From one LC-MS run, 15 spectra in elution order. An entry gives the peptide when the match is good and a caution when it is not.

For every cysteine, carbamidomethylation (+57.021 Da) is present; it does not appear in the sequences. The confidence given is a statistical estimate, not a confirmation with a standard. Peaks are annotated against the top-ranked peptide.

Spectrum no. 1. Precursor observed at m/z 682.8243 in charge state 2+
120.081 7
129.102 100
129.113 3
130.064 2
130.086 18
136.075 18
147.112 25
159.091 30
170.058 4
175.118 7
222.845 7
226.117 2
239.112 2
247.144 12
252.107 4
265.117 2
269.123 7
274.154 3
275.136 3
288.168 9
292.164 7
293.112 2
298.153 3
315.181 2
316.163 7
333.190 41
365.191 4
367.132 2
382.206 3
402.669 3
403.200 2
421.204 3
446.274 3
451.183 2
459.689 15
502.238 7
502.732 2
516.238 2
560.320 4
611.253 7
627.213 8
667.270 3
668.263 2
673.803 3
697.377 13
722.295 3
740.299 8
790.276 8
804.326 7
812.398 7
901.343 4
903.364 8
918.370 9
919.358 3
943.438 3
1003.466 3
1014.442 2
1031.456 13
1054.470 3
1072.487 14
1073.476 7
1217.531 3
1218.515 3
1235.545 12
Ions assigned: {"147.112": "y1", "333.190": "y2", "446.274": "y3", "560.320": "y4", "697.377": "y5", "812.398": "y6", "943.438": "y7", "1072.487": "y8", "1235.545": "y9", "292.164": "b2", "421.204": "b3", "667.270": "b5", "804.326": "b6", "402.669": "b6 2+", "918.370": "b7", "459.689": "b7 2+", "1031.456": "b8", "516.238": "b8 2+", "1217.531": "b9", "129.102": "y1-H2O", "130.086": "y1-NH3", "315.181": "y2-H2O", "316.163": "y2-NH3", "1054.470": "y8-H2O", "1218.515": "y9-NH3", "274.154": "b2-H2O", "275.136": "b2-NH3", "403.200": "b3-H2O", "901.343": "b7-NH3", "451.183": "b7-NH3 2+", "1014.442": "b8-NH3", "1003.466": "a8", "673.803": "precursor-NH3 2+", "252.107": "int(HN)", "265.117": "int(YE-CO)", "293.112": "int(YE)", "365.191": "int(HNI)", "367.132": "int(DHN)", "136.075": "imm. Y", "159.091": "imm. W"}
Top candidate: KYEMDHNIWK at M+1 - 99%
Mods: none
Cleavages seen: 9 of 9
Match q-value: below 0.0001

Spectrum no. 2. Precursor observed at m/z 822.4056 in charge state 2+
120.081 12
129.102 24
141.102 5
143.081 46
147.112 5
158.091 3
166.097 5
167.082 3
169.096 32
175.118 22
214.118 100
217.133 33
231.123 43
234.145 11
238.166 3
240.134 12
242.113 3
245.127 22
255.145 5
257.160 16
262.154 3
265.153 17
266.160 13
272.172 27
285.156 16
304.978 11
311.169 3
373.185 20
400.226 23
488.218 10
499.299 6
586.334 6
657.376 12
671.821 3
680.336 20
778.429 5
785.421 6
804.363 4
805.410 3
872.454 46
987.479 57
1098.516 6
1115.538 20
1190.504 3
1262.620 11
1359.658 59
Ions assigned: {"175.118": "y1", "272.172": "y2", "400.226": "y4", "499.299": "y5", "586.334": "y6", "657.376": "y7", "785.421": "y8", "872.454": "y9", "987.479": "y10", "1115.538": "y11", "1262.620": "y12", "1359.658": "y13", "680.336": "y13 2+", "143.081": "b2", "214.118": "b3", "285.156": "b4", "158.091": "y1-NH3", "255.145": "y2-NH3", "1098.516": "y11-NH3", "671.821": "y13-NH3 2+", "257.160": "a4", "141.102": "int(AP-CO)", "169.096": "int(AP)", "217.133": "int(PF-CO)", "240.134": "int(AAP)", "245.127": "int(PF)", "311.169": "int(AAAP)", "373.185": "int(PFQ)", "120.081": "imm. F"}
Top candidate: AAAAPFQN(+0.98)SQASVGAPR - 99%
Mods: deamidation on N8
Mass error: -5.9 ppm
Cleavages seen: 14 of 16
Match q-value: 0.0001

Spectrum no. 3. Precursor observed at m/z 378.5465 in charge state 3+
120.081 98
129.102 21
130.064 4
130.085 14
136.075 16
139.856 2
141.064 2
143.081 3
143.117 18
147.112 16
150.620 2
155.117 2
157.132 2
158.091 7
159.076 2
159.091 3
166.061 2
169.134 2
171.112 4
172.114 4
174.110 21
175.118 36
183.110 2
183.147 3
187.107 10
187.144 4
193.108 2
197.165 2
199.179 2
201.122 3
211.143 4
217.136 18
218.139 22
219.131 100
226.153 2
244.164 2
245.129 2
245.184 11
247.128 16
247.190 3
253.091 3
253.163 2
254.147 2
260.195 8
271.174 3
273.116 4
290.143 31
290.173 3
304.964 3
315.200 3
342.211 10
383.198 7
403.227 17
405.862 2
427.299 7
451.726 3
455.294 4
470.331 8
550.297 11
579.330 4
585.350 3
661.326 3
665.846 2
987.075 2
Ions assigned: {"175.118": "y1", "290.143": "y2", "403.227": "y3", "550.297": "y4", "271.174": "b3", "342.211": "b4", "455.294": "b5", "158.091": "y1-NH3", "273.116": "y2-NH3", "661.326": "y5-H2O", "183.110": "b2-NH3", "253.163": "b3-H2O", "254.147": "b3-NH3", "427.299": "a5", "120.081": "imm. F"}
Top candidate: KAAALEFLN(+0.98)R - 99%
Mods: deamidation on N9
Mass error: -5.6 ppm
Cleavages seen: 7 of 9
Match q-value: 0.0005

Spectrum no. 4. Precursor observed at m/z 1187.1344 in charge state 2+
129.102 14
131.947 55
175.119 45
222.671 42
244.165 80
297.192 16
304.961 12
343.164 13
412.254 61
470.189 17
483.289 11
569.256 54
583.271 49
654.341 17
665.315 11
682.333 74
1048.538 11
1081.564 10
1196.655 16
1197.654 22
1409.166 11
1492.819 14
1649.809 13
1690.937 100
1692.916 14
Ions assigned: {"244.165": "y2", "412.254": "y4", "483.289": "y5", "1196.655": "y12", "1492.819": "y15", "1690.937": "y17", "1081.564": "y21 2+", "583.271": "b5", "682.333": "b6", "1048.538": "b10", "129.102": "y1-H2O", "297.192": "y3-H2O", "654.341": "y7-NH3", "665.315": "b6-NH3", "470.189": "int(PENE)", "569.256": "int(PENEV)", "1197.654": "y12 isotope"}
Top candidate: IPENEVPTPAKPVTDLTSAPAPK at M+1 - 90%
Mods: none
Cleavages seen: 9 of 22
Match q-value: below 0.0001

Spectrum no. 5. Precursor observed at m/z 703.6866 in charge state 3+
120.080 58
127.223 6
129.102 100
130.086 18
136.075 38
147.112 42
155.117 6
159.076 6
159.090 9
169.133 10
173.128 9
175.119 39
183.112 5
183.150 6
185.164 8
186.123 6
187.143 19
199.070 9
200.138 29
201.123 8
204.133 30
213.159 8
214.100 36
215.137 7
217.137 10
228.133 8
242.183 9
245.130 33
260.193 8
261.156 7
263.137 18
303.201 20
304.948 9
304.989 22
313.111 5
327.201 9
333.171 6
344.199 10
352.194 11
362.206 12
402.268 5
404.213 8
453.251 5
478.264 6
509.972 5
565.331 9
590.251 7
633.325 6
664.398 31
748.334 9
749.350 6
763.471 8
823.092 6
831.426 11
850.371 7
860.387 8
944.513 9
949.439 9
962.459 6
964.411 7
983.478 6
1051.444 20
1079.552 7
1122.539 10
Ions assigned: {"147.112": "y1", "204.133": "y2", "303.201": "y3", "402.268": "y4", "565.331": "y5", "664.398": "y6", "763.471": "y7", "215.137": "b2", "352.194": "b3", "129.102": "y1-H2O", "130.086": "y1-NH3", "186.123": "y2-H2O", "187.143": "a2", "362.206": "int(VVY)", "120.080": "imm. F", "136.075": "imm. Y"}
Top candidate: TIHTFQGSEEN(+0.98)TVVYVVGK - 45%; TIHTFQGSEENTVVYVVGK at M+1 - 30%; TIHTFQ(+0.98)GSEENTVVYVVGK - 15%

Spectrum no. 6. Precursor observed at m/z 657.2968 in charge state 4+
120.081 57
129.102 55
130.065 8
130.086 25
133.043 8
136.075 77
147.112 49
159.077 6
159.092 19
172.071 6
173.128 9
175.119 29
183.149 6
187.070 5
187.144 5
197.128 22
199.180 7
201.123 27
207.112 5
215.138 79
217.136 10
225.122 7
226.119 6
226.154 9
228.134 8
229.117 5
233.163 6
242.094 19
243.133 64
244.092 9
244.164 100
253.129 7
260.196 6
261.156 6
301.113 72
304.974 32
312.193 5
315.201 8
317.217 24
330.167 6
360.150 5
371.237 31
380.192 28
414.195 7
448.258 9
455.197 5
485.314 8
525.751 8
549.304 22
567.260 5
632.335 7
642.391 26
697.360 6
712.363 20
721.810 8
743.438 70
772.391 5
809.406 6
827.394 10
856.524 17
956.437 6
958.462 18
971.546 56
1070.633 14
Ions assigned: {"147.112": "y1", "260.196": "y2", "317.217": "y3", "448.258": "y4", "549.304": "y5", "712.363": "y6", "827.394": "y7", "414.195": "y7 2+", "956.437": "y8", "243.133": "b2", "380.192": "b3", "697.360": "b6", "525.751": "b9 2+", "721.810": "b12 2+", "129.102": "y1-H2O", "130.086": "y1-NH3", "225.122": "b2-H2O", "215.138": "a2", "330.167": "int(ISE)", "120.081": "imm. F", "133.043": "imm. C(cam)", "136.075": "imm. Y"}
Top candidate: LEHFGISEHTMCLNEDYTMGLK at M+1 - 98%
Mods: only the fixed ones
Cleavages seen: 13 of 21
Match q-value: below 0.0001

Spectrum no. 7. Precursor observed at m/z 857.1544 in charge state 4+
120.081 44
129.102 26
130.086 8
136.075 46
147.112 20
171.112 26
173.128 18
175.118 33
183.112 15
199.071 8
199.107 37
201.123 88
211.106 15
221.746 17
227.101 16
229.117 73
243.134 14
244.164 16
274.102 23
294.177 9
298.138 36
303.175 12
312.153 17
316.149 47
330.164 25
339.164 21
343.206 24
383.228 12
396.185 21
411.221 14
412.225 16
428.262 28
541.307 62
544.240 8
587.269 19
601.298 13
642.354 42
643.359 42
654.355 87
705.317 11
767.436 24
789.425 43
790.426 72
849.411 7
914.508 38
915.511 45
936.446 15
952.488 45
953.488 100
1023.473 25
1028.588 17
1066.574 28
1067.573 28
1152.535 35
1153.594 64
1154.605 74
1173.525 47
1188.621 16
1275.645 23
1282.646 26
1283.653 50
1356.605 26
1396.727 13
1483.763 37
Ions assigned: {"175.118": "y1", "303.175": "y2", "705.317": "y5", "1173.525": "y9", "587.269": "y9 2+", "199.107": "b2", "936.446": "b16 2+", "544.240": "b5-H2O", "171.112": "a2", "120.081": "imm. F"}
Top candidate: TPESFVLADM(+15.99)PVRPEWHELPNQEWSEQR at M+2 - 55%

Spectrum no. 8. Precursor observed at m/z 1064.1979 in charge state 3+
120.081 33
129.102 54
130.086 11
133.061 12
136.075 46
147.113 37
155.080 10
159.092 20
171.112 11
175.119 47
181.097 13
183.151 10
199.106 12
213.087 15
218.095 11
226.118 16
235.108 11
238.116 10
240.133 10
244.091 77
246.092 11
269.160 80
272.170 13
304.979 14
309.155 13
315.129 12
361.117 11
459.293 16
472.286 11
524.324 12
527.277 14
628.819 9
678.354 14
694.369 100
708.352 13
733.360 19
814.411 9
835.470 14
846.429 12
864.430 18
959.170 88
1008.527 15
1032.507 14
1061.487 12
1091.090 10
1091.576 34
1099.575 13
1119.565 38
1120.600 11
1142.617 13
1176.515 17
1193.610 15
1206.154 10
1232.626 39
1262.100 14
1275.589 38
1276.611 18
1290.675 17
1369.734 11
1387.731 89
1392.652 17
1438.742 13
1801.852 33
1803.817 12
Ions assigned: {"269.160": "y2", "524.324": "y5", "1193.610": "y13", "1290.675": "y14", "1387.731": "y15", "694.369": "y15 2+", "155.080": "b2", "527.277": "b6", "1801.852": "b18", "1119.565": "y12-NH3", "1369.734": "y15-H2O", "238.116": "b3-H2O", "309.155": "b4-H2O", "315.129": "int(GQE)", "159.092": "imm. W"}
Top candidate: GPTASLPASDHPGQEAWVPPGQGLGAADVGVHL at M+2 - 60%

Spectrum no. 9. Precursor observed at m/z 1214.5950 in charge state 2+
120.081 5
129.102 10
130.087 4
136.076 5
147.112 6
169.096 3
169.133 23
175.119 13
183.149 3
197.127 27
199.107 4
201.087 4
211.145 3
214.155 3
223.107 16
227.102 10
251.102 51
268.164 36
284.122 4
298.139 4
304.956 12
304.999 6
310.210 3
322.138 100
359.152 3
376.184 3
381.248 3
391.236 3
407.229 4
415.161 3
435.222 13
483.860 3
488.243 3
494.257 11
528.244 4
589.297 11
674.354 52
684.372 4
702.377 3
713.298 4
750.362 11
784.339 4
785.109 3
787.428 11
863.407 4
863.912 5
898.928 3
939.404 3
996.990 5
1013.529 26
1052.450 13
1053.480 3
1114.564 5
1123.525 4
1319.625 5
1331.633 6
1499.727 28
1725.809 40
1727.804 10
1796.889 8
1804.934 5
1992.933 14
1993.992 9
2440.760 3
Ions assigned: {"147.112": "y1", "391.236": "y3", "674.354": "y6", "787.428": "y7", "1013.529": "y9", "1114.564": "y10", "1331.633": "y12", "1499.727": "y14", "750.362": "y14 2+", "1725.809": "y16", "863.407": "y16 2+", "898.928": "y17 2+", "996.990": "y19 2+", "251.102": "b2", "322.138": "b3", "435.222": "b4", "702.377": "b7", "129.102": "y1-H2O", "130.087": "y1-NH3", "684.372": "b7-H2O", "223.107": "a2", "407.229": "a4", "169.096": "int(AP)", "169.133": "int(PV-CO)", "183.149": "int(LP-CO)", "197.127": "int(PV)", "199.107": "int(TP)", "211.145": "int(LP)", "227.102": "int(PE)", "268.164": "int(PVA)", "284.122": "int(PGE)", "298.139": "int(APE)", "310.210": "int(LPV)", "381.248": "int(ALPV)", "415.161": "int(PGEM)", "494.257": "int(PVAPE)", "528.244": "int(PGEMI)", "136.076": "imm. Y", "863.912": "y16 2+ isotope"}
Top candidate: SYALPVAPEPAGCTPELPGEMIK at M+1 - 99%
Mods: only the fixed ones
Cleavages seen: 13 of 22
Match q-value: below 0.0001

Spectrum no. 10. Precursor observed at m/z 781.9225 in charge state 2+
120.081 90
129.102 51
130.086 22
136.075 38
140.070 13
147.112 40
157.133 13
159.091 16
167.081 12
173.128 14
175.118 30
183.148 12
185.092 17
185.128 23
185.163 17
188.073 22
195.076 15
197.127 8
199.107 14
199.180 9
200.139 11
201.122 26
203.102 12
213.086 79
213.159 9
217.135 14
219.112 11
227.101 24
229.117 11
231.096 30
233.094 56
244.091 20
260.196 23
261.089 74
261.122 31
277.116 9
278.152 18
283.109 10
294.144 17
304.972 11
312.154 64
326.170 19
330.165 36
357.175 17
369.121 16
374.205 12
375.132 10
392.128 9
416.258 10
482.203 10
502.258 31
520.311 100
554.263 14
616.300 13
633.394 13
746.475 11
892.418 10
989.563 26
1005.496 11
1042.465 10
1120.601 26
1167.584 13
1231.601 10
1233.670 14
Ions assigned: {"147.112": "y1", "260.196": "y2", "520.311": "y4", "633.394": "y5", "746.475": "y6", "989.563": "y8", "1120.601": "y9", "231.096": "b2", "330.165": "b3", "129.102": "y1-H2O", "130.086": "y1-NH3", "213.086": "b2-H2O", "312.154": "b3-H2O", "203.102": "a2", "357.175": "int(N(+0.98)QI)", "374.205": "int(LPY)", "375.132": "int(MN(+0.98)Q)", "136.075": "imm. Y"}
Top candidate: ETVIMN(+0.98)QILPYIK - 95%
Mods: deamidation on N6
Mass error: -7.8 ppm
Cleavages seen: 9 of 12
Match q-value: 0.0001

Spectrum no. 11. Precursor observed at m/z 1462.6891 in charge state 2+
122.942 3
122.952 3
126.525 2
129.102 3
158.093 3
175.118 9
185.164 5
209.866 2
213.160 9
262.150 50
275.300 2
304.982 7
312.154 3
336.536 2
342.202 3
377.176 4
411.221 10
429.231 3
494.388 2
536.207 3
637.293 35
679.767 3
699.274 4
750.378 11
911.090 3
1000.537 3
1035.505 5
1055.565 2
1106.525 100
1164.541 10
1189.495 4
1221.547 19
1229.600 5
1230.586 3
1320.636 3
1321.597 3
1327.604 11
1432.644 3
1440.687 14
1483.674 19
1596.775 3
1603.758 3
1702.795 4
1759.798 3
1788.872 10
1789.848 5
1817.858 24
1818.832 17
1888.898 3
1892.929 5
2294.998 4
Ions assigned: {"175.118": "y1", "262.150": "y2", "377.176": "y3", "637.293": "y5", "750.378": "y6", "1106.525": "y9", "1221.547": "y10", "1320.636": "y11", "1483.674": "y12", "1596.775": "y13", "1888.898": "y15", "2294.998": "y19", "213.160": "b2", "342.202": "b3", "429.231": "b4", "1035.505": "b10", "1164.541": "b11", "1327.604": "b12", "1440.687": "b13", "1603.758": "b14", "1817.858": "b16", "158.093": "y1-NH3", "411.221": "b4-H2O", "185.164": "a2", "1789.848": "a16", "312.154": "int(VDP)", "536.207": "int(PDGHE)", "699.274": "int(PDGHEY)"}
Top candidate: VIESISPDGHEYIYVDPMQLPYDSR at M+1 - 99%
Mods: none
Cleavages seen: 16 of 24
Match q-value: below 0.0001

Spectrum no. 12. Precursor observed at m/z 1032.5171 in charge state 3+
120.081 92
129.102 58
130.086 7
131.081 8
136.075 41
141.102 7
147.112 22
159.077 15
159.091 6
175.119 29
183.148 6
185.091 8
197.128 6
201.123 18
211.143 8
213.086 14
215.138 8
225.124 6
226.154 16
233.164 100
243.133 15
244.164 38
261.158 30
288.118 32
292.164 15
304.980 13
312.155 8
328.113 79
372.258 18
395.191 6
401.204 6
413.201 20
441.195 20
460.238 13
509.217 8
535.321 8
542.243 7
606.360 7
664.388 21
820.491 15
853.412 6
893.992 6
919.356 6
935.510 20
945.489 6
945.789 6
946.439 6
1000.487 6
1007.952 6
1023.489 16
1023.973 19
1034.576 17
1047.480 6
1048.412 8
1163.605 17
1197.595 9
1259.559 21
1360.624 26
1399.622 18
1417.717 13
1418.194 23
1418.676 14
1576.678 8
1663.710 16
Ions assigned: {"147.112": "y1", "244.164": "y2", "372.258": "y3", "535.321": "y4", "606.360": "y5", "820.491": "y7", "935.510": "y8", "1034.576": "y9", "1163.605": "y10", "893.992": "y16 2+", "1197.595": "y21 2+", "1417.717": "y25 2+", "261.158": "b2", "129.102": "y1-H2O", "130.086": "y1-NH3", "226.154": "y2-H2O", "233.164": "a2", "328.113": "int(PDD)", "401.204": "int(DLTA)", "441.195": "int(IPDD)", "542.243": "int(PDDIT)", "120.081": "imm. F", "136.075": "imm. Y"}
Top candidate: FIPDDITFDDEPKDVALEVDLTAYKPK at M+1 - 90%
Mods: none
Cleavages seen: 12 of 26
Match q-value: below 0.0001

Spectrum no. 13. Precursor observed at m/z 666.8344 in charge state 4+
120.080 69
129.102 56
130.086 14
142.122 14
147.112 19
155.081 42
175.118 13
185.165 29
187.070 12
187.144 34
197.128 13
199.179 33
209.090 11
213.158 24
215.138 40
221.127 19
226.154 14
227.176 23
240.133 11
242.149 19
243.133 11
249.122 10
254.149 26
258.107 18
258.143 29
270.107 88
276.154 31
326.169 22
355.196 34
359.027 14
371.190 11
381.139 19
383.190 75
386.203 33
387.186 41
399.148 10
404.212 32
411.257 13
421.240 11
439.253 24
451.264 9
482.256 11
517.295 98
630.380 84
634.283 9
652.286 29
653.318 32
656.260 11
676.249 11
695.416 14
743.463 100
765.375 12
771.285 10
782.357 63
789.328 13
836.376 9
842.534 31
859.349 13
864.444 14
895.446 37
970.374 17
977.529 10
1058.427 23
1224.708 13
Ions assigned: {"147.112": "y1", "276.154": "y2", "404.212": "y3", "517.295": "y4", "630.380": "y5", "743.463": "y6", "842.534": "y7", "1224.708": "y11", "215.138": "b2", "1058.427": "b10", "129.102": "y1-H2O", "130.086": "y1-NH3", "258.143": "y2-H2O", "386.203": "y3-H2O", "387.186": "y3-NH3", "197.128": "b2-H2O", "970.374": "b9-NH3", "187.144": "a2", "155.081": "int(PG)", "185.165": "int(IV-CO)", "187.070": "int(AD)", "199.179": "int(LL-CO)", "213.158": "int(IV)", "221.127": "int(TF-CO)", "227.176": "int(LL)", "242.149": "int(LQ)", "249.122": "int(TF)", "254.149": "int(PGV)", "258.107": "int(QE)", "270.107": "int(PGD)", "326.169": "int(VEP)", "371.190": "int(LQE)", "383.190": "int(PGVE)", "399.148": "int(EPGD)", "482.256": "int(PGDIV)", "120.080": "imm. F"}
Top candidate: ITFTGEADQAPGVEPGDIVLLLQEK plus an aluminium ion in place of three protons (+23.958 Da), site not determined - 40%

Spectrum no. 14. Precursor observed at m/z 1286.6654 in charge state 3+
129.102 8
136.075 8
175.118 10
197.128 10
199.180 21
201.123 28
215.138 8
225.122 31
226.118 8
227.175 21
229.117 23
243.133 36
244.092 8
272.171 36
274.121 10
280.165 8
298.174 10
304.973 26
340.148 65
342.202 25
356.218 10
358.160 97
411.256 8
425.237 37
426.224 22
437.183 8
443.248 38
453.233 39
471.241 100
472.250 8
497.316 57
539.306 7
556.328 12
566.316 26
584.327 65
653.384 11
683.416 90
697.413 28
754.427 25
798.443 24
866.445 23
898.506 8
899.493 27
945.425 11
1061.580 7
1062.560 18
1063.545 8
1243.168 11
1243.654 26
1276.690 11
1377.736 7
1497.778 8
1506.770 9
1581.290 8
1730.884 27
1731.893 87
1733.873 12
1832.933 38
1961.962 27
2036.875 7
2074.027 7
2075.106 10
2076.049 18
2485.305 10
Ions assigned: {"175.118": "y1", "272.171": "y2", "497.316": "y4", "683.416": "y6", "798.443": "y7", "899.493": "y8", "1062.560": "y9", "1276.690": "y11", "1377.736": "y12", "1506.770": "y13", "1731.893": "y15", "866.445": "y15 2+", "1832.933": "y16", "1961.962": "y17", "2485.305": "y22", "1243.168": "y22 2+", "243.133": "b2", "358.160": "b3", "471.241": "b4", "584.327": "b5", "697.413": "b6", "1243.654": "b11", "225.122": "b2-H2O", "340.148": "b3-H2O", "453.233": "b4-H2O", "566.316": "b5-H2O", "215.138": "a2", "443.248": "a4", "556.328": "a5", "197.128": "int(VP)", "199.180": "int(IL-CO)", "201.123": "int(LS)", "226.118": "int(PQ)", "227.175": "int(IL)", "229.117": "int(LD)", "244.092": "int(QD)", "280.165": "int(PLS-H2O)", "298.174": "int(PLS)", "342.202": "int(LDI)", "356.218": "int(LLE)", "411.256": "int(PLSL)", "653.384": "int(PLSLLE)", "136.075": "imm. Y"}
Top candidate: ELDILLQDTTTEPLSLLETPQETTLYTN(+0.98)SVPKPR at M+1 - 90%
Mods: deamidation on N28
Cleavages seen: 20 of 33

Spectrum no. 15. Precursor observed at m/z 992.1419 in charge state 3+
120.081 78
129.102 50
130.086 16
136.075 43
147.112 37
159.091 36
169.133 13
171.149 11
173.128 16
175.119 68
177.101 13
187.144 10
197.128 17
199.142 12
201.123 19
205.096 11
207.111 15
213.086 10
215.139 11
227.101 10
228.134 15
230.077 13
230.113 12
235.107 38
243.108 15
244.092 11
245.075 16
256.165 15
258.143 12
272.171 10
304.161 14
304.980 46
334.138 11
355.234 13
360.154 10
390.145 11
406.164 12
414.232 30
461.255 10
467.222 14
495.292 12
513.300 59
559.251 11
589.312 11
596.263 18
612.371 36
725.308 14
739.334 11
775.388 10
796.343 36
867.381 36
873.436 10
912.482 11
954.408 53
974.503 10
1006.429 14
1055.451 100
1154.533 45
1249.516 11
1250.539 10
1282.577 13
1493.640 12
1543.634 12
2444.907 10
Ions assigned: {"175.119": "y1", "304.161": "y2", "467.222": "y3", "596.263": "y4", "725.308": "y5", "796.343": "y6", "867.381": "y7", "954.408": "y8", "1055.451": "y9", "1154.533": "y10", "1282.577": "y11", "199.142": "b2", "256.165": "b3", "355.234": "b4", "513.300": "b6", "612.371": "b7", "495.292": "b6-H2O", "171.149": "a2", "173.128": "int(VT-CO)", "177.101": "int(GF-CO)", "201.123": "int(VT)", "205.096": "int(GF)", "228.134": "int(QV)", "230.113": "int(TQ)", "245.075": "int(DE)", "258.143": "int(VSA)", "390.145": "int(CTQ)", "120.081": "imm. F", "136.075": "imm. Y"}
Top candidate: VVGVSAVVGTGFDELCTQVTSAAEEYER at M+1 - 99%
Mods: only the fixed ones
Cleavages seen: 16 of 27
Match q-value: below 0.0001

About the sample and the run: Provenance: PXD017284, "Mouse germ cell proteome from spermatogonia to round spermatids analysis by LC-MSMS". Organism(s): Mus musculus. Conditions of this sample: material: male germ cells; fraction: fraction 2. For digestion, trypsin was used. Note that the data were acquired on Q Exactive HF with HCD fragmentation.